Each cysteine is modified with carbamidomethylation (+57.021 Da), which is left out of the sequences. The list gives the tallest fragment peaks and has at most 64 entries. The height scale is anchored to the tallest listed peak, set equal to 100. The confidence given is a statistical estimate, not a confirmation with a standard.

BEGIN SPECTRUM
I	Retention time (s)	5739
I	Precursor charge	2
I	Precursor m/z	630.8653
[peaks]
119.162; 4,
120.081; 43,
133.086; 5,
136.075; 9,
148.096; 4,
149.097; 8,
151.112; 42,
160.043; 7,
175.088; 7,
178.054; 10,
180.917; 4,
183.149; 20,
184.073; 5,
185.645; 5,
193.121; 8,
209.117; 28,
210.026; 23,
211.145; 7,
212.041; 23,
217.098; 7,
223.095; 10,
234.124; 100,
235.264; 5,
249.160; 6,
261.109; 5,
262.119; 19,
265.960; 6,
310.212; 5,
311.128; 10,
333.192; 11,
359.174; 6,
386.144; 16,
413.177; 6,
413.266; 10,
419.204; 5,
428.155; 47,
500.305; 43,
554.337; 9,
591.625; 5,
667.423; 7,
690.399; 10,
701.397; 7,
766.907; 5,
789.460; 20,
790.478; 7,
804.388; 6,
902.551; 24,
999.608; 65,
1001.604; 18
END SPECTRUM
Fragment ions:
- a2, 234.124
- y8, 999.608
- imm F, 120.081
- y8++, 500.305
- y7, 902.551
- y6, 789.460
- int. PL-CO, 183.149
- b2, 262.119
- y2, 333.192
- y5, 690.399
- int. PLVML, 554.337
- int. PLVMLI, 667.423
- int. PL, 211.145
- b3, 359.174
- int. PLV, 310.212
Sequences that fit:
* NFPLVMLIWK - 98%
PTMs: none
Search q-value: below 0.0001
Protein match: Aldehyde dehydrogenase 1A1 (ALDH1A1, P00352)
Protein's organism: Homo sapiens
Observed mass: 1259.716 Da
Order not fixed by the main ion series: N1-F2, M6-I8, W9-K10

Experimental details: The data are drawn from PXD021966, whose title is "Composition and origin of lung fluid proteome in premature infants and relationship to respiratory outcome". The material is from Homo sapiens. The sample: material: tracheal aspirate; clinical group: intubated premature infant with lung injury. The digest was prepared with trypsin. MS/MS on Q Exactive, fragmentation by HCD.